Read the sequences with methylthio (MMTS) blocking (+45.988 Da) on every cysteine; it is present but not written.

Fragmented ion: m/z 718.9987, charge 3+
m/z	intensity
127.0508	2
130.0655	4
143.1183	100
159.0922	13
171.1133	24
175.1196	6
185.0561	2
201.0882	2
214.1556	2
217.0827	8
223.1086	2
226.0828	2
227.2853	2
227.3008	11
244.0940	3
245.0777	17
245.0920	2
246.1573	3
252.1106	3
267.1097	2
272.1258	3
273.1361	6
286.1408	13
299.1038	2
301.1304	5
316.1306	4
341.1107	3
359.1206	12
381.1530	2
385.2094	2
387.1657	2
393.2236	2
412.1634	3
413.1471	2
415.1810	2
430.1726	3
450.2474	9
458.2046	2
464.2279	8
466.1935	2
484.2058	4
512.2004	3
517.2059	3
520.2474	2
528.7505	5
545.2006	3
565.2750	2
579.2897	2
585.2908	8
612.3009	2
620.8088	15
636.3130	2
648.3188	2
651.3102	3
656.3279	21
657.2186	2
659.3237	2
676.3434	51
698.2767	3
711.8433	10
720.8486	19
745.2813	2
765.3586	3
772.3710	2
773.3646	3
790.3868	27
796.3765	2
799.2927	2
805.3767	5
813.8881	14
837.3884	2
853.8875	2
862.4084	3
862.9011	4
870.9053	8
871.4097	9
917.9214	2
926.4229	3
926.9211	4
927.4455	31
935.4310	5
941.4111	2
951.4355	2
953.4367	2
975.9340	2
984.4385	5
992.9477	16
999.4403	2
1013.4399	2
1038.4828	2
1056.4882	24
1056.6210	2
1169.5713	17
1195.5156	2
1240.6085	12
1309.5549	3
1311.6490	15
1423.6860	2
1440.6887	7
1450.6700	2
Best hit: GIDENWEAALEHNPEGFAR
Estimated probability: 99%
Alternative assignments: none
Error: -1.1 ppm | Matched intensity: 87% | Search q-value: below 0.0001 | Residues whose order the peaks leave open: G1-I2
Assigned peaks:
143.1183,a2+
159.0922,imm W
171.1133,b2+
175.1196,y1+
201.0882,int EA
217.0827,int DE-CO
226.0828,int EN-H2O
244.0940,int EN
245.0777,int DE
246.1573,y2+
252.1106,int HN
267.1097,int EH
272.1258,int EAA
273.1361,int NW-CO
286.1408,b3+
301.1304,int NW
316.1306,int WE
341.1107,int DEN-H2O
359.1206,int DEN
381.1530,int EHN
385.2094,int EAAL
387.1657,int WEA
393.2236,y3+
412.1634,int ENW-H2O
415.1810,b4+
430.1726,int ENW
450.2474,y4+
458.2046,int WEAA
464.2279,y8++
512.2004,b5-NH3+
528.7505,y9++
545.2006,int DENW
579.2897,y5+
585.2908,y10++
612.3009,y11-NH3++
620.8088,y11++
656.3279,y12++
676.3434,y6+
698.2767,b6-NH3+
711.8433,y13-H2O++
720.8486,y13++
772.3710,y7-H2O+
773.3646,y7-NH3+
790.3868,y7+
805.3767,y14-NH3++
813.8881,y14++
870.9053,y15++
871.4097,y15++ isotope
926.4229,y16-H2O++
926.9211,y16-NH3++
927.4455,y8+
935.4310,y16++
984.4385,y17-NH3++
992.9477,y17++
1038.4828,y9-H2O+
1056.4882,y9+
1169.5713,y10+
1240.6085,y11+
1311.6490,y12+
1440.6887,y13+

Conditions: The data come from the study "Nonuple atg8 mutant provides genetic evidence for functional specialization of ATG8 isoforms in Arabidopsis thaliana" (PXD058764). Species sampled: Arabidopsis thaliana. Conditions of this sample: strain: Col-0; material: seedlings, 7-day-old; extract: streptavidin pull-down of biotinylated proteins, on-bead trypsin digest. Proteins were proteolysed with trypsin. Peptides were fragmented with HCD and the spectra were recorded on Orbitrap Exploris 480.